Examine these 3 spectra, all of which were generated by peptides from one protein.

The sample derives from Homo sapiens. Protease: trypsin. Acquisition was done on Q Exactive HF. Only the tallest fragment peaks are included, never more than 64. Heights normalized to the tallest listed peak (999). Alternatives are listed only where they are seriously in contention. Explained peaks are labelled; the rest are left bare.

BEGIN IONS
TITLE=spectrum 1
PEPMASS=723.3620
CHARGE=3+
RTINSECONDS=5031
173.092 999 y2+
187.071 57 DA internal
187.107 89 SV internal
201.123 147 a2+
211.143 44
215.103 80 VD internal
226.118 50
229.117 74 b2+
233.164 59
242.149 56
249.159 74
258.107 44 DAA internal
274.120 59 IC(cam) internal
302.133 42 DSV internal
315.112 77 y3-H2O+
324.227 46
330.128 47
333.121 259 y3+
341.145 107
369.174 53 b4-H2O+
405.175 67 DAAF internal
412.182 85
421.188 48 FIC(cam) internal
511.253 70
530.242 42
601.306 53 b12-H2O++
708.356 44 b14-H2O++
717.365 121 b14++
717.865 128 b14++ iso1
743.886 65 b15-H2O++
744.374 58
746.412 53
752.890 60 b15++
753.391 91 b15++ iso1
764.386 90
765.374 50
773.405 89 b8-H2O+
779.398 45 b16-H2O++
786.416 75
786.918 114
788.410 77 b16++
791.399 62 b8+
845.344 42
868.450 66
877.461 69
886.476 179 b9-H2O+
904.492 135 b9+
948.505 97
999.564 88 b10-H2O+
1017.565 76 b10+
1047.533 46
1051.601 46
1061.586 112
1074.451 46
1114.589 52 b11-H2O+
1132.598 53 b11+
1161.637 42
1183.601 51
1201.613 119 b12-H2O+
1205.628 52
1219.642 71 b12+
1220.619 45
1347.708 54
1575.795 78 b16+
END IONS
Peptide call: EVGTPHGIILDSVDAAFIC(cam)PG
Estimated confidence: 99%
Competing matches: none

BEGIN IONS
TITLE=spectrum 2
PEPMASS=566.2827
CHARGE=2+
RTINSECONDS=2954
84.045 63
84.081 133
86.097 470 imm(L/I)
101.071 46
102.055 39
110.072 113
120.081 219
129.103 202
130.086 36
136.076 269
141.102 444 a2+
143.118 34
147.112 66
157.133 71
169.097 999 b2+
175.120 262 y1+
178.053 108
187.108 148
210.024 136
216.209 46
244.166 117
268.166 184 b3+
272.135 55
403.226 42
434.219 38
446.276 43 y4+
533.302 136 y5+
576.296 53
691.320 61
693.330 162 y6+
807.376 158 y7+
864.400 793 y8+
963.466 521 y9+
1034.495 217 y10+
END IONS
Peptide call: PAVGNC(cam)SSALR
Estimated confidence: 99%
Competing matches: none

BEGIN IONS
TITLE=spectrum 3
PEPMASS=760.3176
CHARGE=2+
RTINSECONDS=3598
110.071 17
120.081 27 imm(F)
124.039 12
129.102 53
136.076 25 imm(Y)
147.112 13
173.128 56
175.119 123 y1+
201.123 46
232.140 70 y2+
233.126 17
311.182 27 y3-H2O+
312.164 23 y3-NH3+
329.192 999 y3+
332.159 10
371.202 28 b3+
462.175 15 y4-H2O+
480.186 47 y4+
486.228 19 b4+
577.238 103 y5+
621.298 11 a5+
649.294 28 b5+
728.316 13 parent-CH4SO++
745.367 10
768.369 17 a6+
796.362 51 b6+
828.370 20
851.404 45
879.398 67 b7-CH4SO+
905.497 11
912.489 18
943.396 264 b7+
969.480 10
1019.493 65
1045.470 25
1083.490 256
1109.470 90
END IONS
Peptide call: DVRDYFM(ox)PC(triox)PGR
Estimated confidence: 90%
Competing matches: none

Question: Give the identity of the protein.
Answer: Hemopexin (HPX, P02790).

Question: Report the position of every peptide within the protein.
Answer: PAVGNCSSALR (183-193), DVRDYFMPCPGR (223-234), EVGTPHGIILDSVDAAFICPG (348-368).

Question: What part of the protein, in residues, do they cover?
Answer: They account for 44 of the protein's 462 residues (10%).